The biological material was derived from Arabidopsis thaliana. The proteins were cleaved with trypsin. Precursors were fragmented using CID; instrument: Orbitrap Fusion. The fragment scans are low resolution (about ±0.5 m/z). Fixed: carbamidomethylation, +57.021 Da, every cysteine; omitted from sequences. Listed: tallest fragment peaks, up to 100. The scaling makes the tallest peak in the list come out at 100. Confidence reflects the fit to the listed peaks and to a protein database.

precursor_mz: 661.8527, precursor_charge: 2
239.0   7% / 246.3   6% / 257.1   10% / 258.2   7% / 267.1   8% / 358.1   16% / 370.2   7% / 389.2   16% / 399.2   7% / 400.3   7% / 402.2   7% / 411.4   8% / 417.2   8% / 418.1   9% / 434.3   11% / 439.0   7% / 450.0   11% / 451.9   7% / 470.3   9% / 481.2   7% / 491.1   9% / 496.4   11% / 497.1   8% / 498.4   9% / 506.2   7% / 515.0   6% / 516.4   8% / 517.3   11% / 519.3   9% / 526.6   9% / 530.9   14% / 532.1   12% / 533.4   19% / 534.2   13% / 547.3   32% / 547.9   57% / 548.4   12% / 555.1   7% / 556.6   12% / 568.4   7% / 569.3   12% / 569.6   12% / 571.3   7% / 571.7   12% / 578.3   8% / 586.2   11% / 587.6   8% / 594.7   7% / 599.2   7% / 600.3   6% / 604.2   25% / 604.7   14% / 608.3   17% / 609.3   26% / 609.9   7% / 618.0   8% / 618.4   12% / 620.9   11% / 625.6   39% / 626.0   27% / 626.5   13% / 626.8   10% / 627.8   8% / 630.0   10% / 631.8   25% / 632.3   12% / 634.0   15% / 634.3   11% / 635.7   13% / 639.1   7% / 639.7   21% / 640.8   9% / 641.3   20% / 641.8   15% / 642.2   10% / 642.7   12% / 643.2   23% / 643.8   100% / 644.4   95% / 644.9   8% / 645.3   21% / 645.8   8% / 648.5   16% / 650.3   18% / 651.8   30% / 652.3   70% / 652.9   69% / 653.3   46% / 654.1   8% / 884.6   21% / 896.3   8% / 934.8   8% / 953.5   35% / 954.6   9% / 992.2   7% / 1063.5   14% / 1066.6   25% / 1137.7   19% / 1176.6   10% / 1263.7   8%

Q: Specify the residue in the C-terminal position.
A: That is lysine (K).

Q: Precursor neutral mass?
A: M = (m/z − 1.00728) × 2 = 1321.691 Da.

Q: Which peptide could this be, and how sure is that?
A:
  GKAIGKDVDYEK (99%)

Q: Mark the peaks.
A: 257.1 = b3, 370.2 = b4, 569.3 = y10^2+, 652.9 = precursor-H2O^2+, 884.6 = b9, 953.5 = y8, 954.6 = y8 iso1, 1066.6 = y9, 1137.7 = y10, 1176.6 = b11

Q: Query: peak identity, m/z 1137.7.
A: For m/z 1137.7, the assignment is y10: the last 10 residues (AIGKDVDYEK), charge 1+.